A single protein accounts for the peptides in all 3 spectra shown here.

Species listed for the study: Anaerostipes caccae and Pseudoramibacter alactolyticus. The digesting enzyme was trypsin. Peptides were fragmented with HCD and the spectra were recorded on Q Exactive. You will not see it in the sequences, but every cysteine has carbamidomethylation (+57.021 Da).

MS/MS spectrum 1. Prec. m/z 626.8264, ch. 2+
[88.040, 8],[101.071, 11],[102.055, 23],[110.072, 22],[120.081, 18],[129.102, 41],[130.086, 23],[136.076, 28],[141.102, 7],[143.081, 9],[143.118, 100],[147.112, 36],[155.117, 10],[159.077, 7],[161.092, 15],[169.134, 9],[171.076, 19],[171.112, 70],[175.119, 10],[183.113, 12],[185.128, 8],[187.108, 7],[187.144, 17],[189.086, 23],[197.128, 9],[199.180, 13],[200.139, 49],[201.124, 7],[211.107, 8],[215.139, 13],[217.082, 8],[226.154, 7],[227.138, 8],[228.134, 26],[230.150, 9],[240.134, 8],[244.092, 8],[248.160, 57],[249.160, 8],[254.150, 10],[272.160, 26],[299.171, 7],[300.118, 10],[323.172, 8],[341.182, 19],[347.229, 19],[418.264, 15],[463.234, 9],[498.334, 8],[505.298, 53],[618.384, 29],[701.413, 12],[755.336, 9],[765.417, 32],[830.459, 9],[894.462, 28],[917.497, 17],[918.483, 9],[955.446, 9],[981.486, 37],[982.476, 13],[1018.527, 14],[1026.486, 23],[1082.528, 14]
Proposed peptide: GLTSEM[Oxidation]ISAVTK
Estimated confidence: 99%
Assigned peaks:
imm(E)	102.055
y1-18	129.102
y1-17	130.086
a2	143.118
y1	147.112
internal SA	159.077
internal TS-28	161.092
internal TS-18	171.076
b2	171.112
internal IS-18	183.113
internal LT-28	187.144
internal TS	189.086
internal LT-18	197.128
internal IS	201.124
internal LT	215.139
internal SE	217.082
y2-18	230.150
y2	248.160
b3-18	254.150
b3	272.160
b4-18	341.182
y3	347.229
y4	418.264
y5	505.298
y6	618.384
y7-64	701.413
y7	765.417
y8-64	830.459
y8	894.462
y9-64	917.497
y9	981.486
y10	1082.528

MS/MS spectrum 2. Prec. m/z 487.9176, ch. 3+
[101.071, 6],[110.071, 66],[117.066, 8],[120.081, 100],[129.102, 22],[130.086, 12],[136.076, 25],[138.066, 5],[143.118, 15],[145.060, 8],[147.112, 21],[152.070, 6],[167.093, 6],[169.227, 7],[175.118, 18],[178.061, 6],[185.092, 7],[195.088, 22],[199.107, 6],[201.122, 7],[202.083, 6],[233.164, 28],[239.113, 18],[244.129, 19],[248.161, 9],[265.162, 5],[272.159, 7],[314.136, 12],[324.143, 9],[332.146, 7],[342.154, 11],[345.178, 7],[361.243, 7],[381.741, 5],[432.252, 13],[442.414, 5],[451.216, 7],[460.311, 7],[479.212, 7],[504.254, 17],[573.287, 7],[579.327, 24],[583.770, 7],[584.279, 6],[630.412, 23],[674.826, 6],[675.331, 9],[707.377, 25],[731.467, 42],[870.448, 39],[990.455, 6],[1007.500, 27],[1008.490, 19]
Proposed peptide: LFGHHYQFGSIR
Estimated confidence: 99%
Assigned peaks:
imm(Q)	101.071
imm(H)	110.071
internal GS-28	117.066
imm(F)	120.081
imm(Y)	136.076
internal GS	145.060
internal GH-28	167.093
y1	175.118
internal GH	195.088
internal SI	201.122
a2	233.164
internal GHH	332.146
internal FGH	342.154
y4	432.252
internal FGHH	479.212
y8^2	504.254
y5	579.327
y11^2	674.826
y11^2 M+1	675.331
y6	707.377
y7	870.448
y8-17	990.455
y8	1007.500

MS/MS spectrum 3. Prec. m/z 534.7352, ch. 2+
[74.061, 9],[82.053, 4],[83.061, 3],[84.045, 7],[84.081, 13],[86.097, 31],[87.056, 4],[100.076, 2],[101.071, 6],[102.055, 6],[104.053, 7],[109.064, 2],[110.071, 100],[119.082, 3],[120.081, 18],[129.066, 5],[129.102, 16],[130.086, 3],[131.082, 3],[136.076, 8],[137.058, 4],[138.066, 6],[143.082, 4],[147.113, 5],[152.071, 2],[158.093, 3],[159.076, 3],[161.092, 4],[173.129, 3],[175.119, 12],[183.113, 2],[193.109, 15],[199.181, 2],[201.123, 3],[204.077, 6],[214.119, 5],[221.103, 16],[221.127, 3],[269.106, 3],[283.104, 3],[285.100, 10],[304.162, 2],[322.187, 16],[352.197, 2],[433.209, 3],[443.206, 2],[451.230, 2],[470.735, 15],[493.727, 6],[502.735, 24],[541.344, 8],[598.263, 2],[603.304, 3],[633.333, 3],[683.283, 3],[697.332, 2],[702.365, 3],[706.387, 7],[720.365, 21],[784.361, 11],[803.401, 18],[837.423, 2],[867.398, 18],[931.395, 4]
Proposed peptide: HM[Oxidation]SVM[Oxidation]EFR
Estimated confidence: 99%
Assigned peaks:
imm(E-18)	84.045
imm(E)	102.055
imm(M)	104.053
imm(H)	110.071
imm(F)	120.081
y1-17	158.093
y1	175.119
b2-64	221.103
b2	285.100
y2	322.187
y3	451.230
p-64^2	502.735
y4	598.263
y5-64	633.333
b6-64	683.283
y5	697.332
y6-64	720.365
y6	784.361
y7-64	867.398
y7	931.395

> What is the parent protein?
Ethanolamine ammonia-lyase large subunit (eutB, E6MIA1, Pseudoramibacter alactolyticus).

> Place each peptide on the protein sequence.
LFGHHYQFGSIR (7-18), HMSVMEFR (90-97), GLTSEMISAVTK (116-127).

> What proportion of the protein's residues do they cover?
The peptides include 32 of the 455 residues of the protein (7%).